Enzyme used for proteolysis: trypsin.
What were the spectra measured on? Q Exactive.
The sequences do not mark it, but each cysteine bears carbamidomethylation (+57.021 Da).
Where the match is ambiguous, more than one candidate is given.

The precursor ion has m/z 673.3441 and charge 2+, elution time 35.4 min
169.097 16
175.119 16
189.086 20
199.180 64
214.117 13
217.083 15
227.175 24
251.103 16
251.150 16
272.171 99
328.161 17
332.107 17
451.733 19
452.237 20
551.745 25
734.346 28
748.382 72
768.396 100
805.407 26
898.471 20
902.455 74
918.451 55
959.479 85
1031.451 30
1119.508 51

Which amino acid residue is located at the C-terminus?
Arginine (R)

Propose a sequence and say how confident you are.
#1 LLCGPGPGNAHPR (prob. 99%)

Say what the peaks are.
{"y1": 175.119, "y2": 272.171, "y7": 748.382, "y8": 805.407, "y9": 902.455, "y9²⁺": 451.733, "y10": 959.479, "y11": 1119.508, "b2": 227.175, "y11-NH3²⁺": 551.745, "a2": 199.180, "y9²⁺+i": 452.237}

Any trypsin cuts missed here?
The peptide contains none.

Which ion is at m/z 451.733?
The peak at m/z 451.733 is assigned to y9²⁺, which represents the last 9 residues (PGPGNAHPR), charge 2+.

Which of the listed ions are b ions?
b2.